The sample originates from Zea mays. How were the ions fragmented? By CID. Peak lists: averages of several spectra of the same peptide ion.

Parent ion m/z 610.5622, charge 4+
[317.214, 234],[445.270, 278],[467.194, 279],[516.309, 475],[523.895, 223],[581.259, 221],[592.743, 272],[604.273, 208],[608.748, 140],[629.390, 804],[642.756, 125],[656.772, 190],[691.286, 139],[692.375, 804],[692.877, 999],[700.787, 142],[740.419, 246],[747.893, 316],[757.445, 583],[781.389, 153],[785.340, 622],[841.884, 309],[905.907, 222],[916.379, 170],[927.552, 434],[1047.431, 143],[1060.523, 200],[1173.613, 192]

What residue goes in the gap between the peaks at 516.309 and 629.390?
Spacing 113.081 -> leucine or isoleucine (L/I), residue mass 113.084.

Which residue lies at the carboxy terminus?
K, lysine.

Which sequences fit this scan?
PSSATHFMGMHQSLGIQLAQLGK
Match confidence: 0.99
Not ruled out: n/a

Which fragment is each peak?
y3+ +LGK	317.21
y4+ +Q	445.27
y5+ +A	516.31
y6+ +L	629.39
y7+ +Q	757.45
y9+ +GI	927.55
y22+++	781.39
b6+	581.26
b9+ +FMG	916.38
b10+ +M	1047.43
b11++ +H	592.74
b12++ +Q	656.77
b13+++ +S	467.19
b15++ +LG	785.34
b15+++	523.90
b16++ +I	841.88
b17++ +Q	905.91
b17+++	604.27
y7-NH3+	740.42
b13-H2O++	691.29

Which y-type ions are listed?
y3, y4, y5, y6, y7, y9 and y22.

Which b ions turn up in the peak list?
b6, b9, b10, b11, b12, b13, b15, b16 and b17.